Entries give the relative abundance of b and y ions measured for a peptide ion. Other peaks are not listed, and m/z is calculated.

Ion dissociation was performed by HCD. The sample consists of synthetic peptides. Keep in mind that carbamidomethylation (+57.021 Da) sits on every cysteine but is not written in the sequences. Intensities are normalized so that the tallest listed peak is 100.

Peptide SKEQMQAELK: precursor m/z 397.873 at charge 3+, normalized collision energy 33
{147.113, 77} [y_1]
{173.092, 17} [b_3²⁺]
{216.134, 39} [b_2]
{230.642, 2} [y_4²⁺]
{237.121, 11} [b_4²⁺]
{260.197, 100} [y_2]
{302.642, 4} [b_5²⁺]
{345.177, 16} [b_3]
{360.191, 2} [y_6²⁺]
{366.671, 1} [b_6²⁺]
{389.239, 15} [y_3]
{424.221, 6} [y_7²⁺]
{460.277, 83} [y_4]
{473.235, 38} [b_4]
{552.790, 3} [y_9²⁺]
{588.335, 28} [y_5]
{604.276, 12} [b_5]
{719.376, 7} [y_6]

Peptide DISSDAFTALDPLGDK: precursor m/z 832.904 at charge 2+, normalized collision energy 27
{147.113, 3} [y_1]
{229.118, 45} [b_2]
{262.140, 4} [y_2]
{316.150, 17} [b_3]
{319.161, 16} [y_3]
{403.182, 3} [b_4]
{432.245, 2} [y_4]
{518.209, 10} [b_5]
{529.298, 100} [y_5]
{538.785, 1} [y_10²⁺]
{589.246, 24} [b_6]
{644.325, 46} [y_6]
{718.849, 3} [y_14²⁺]
{736.315, 13} [b_7]
{757.409, 39} [y_7]
{828.446, 56} [y_8]
{837.362, 7} [b_8]
{908.400, 8} [b_9]
{929.494, 93} [y_9]
{1021.484, 3} [b_10]
{1076.562, 66} [y_10]
{1136.511, 2} [b_11]
{1147.599, 29} [y_11]
{1262.626, 19} [y_12]
{1349.658, 17} [y_13]
{1436.690, 28} [y_14]

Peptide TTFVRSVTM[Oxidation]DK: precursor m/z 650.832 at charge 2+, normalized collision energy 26
{147.113, 100} [y_1]
{203.103, 56} [b_2]
{262.140, 66} [y_2]
{350.171, 7} [b_3]
{409.175, 26} [y_3]
{510.223, 63} [y_4]
{549.784, 59} [y_9²⁺]
{600.308, 38} [y_10²⁺]
{605.341, 41} [b_5]
{609.291, 8} [y_5]
{696.323, 12} [y_6]
{791.441, 50} [b_7]
{852.424, 10} [y_7]
{892.489, 53} [b_8]
{951.493, 20} [y_8]
{1039.524, 44} [b_9]
{1098.561, 30} [y_9]
{1154.551, 77} [b_10]

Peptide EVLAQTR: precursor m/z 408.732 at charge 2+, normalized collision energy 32
{175.119, 45} [y_1]
{229.118, 16} [b_2]
{276.167, 18} [y_2]
{404.225, 39} [y_3]
{475.262, 100} [y_4]
{588.346, 89} [y_5]

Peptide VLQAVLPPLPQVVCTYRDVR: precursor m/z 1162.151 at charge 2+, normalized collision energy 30
{175.119, 15} [y_1]
{274.187, 100} [y_2]
{341.218, 8} [b_3]
{412.255, 28} [b_4]
{511.324, 21} [b_5]
{624.408, 12} [b_6]
{850.451, 44} [y_14²⁺]
{906.993, 13} [y_15²⁺]
{956.527, 3} [y_16²⁺]
{992.046, 2} [y_17²⁺]
{1056.075, 3} [y_18²⁺]
{1392.705, 4} [y_11]
{1602.842, 4} [y_13]
{1699.895, 21} [y_14]

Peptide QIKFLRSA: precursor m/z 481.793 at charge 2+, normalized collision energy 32
{177.087, 5} [y_2]
{242.150, 3} [b_2]
{333.188, 10} [y_3]
{361.221, 15} [y_6²⁺]
{417.763, 5} [y_7²⁺]
{437.269, 9} [b_7²⁺]
{446.272, 32} [y_4]
{593.341, 84} [y_5]
{721.436, 100} [y_6]
{834.520, 5} [y_7]

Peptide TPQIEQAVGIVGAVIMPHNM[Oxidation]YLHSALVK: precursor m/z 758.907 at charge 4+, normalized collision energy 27
{147.113, 8} [y_1]
{697.352, 6} [b_6]
{713.369, 49} [y_12²⁺]
{768.389, 21} [b_7]
{778.889, 16} [y_13²⁺]
{835.431, 38} [y_14²⁺]
{867.457, 20} [b_8]
{884.966, 23} [y_15²⁺]
{920.484, 25} [y_16²⁺]
{921.501, 16} [b_18²⁺]
{924.479, 55} [b_9]
{948.995, 100} [y_17²⁺]
{998.529, 28} [y_18²⁺]
{1037.563, 32} [b_10]
{1083.582, 11} [y_20²⁺]
{1264.690, 7} [b_13]

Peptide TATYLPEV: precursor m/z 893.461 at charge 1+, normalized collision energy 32
{173.092, 6} [b_2]
{247.129, 5} [y_2]
{274.140, 23} [b_3]
{344.182, 100} [y_3]
{437.203, 13} [b_4]
{457.266, 13} [y_4]
{550.287, 11} [b_5]

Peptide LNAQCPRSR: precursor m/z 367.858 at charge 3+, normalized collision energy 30
{175.119, 10} [y_1]
{228.134, 4} [b_2]
{258.156, 7} [y_4²⁺]
{262.151, 4} [y_2]
{338.171, 11} [y_5²⁺]
{402.201, 12} [y_6²⁺]
{437.719, 75} [y_7²⁺]
{494.741, 100} [y_8²⁺]
{515.305, 2} [y_4]
{803.394, 3} [y_6]

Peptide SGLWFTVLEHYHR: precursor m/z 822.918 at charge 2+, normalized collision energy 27
{175.119, 26} [y_1]
{258.145, 6} [b_3]
{312.178, 21} [y_2]
{444.224, 28} [b_4]
{475.241, 15} [y_3]
{527.775, 6} [y_8²⁺]
{591.293, 20} [b_5]
{601.309, 28} [y_9²⁺]
{612.300, 37} [y_4]
{694.349, 54} [y_10²⁺]
{741.343, 37} [y_5]
{750.891, 8} [y_11²⁺]
{791.409, 9} [b_7]
{854.427, 70} [y_6]
{953.495, 40} [y_7]
{1054.543, 100} [y_8]
{1201.611, 77} [y_9]
{1333.658, 7} [b_11]
{1387.691, 17} [y_10]

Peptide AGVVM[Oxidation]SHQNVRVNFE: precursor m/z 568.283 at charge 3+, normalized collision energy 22
{129.066, 9} [b_2]
{148.060, 20} [y_1]
{228.134, 31} [b_3]
{295.129, 9} [y_2]
{327.203, 7} [b_4]
{349.668, 1} [b_7²⁺]
{409.172, 1} [y_3]
{413.697, 1} [b_8²⁺]
{470.719, 2} [b_9²⁺]
{474.238, 4} [b_5]
{503.259, 2} [y_8²⁺]
{508.240, 1} [y_4]
{520.253, 5} [b_10²⁺]
{561.270, 1} [b_6]
{571.789, 3} [y_9²⁺]
{598.304, 2} [b_11²⁺]
{615.305, 17} [y_10²⁺]
{647.838, 2} [b_12²⁺]
{664.341, 4} [y_5]
{688.822, 43} [y_11²⁺]
{698.329, 1} [b_7]
{704.859, 16} [b_13²⁺]
{738.357, 100} [y_12²⁺]
{763.410, 1} [y_6]
{778.394, 18} [b_14²⁺]
{787.891, 22} [y_13²⁺]
{816.402, 32} [y_14²⁺]
{877.453, 1} [y_7]
{1005.511, 1} [y_8]
{1142.570, 1} [y_9]
{1229.602, 1} [y_10]

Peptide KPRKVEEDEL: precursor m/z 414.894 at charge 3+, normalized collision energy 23
{132.102, 17} [y_1]
{261.145, 1} [y_2]
{369.735, 1} [b_6²⁺]
{434.256, 2} [b_7²⁺]
{491.769, 20} [b_8²⁺]
{556.291, 100} [b_9²⁺]
{557.791, 1} [y_9²⁺]
{609.419, 1} [b_5]

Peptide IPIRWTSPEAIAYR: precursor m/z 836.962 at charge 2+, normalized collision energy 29
{175.119, 100} [y_1]
{409.219, 10} [y_3]
{480.329, 42} [b_4]
{576.314, 39} [b_10²⁺]
{593.341, 76} [y_5]
{668.375, 12} [b_12²⁺]
{675.352, 16} [y_11²⁺]
{731.894, 14} [y_12²⁺]
{780.420, 32} [y_13²⁺]
{819.436, 57} [y_7]
{906.468, 35} [y_8]
{1007.516, 31} [y_9]
{1080.584, 66} [b_9]
{1151.621, 13} [b_10]
{1193.595, 80} [y_10]
{1264.705, 30} [b_11]
{1335.742, 32} [b_12]
{1498.805, 44} [b_13]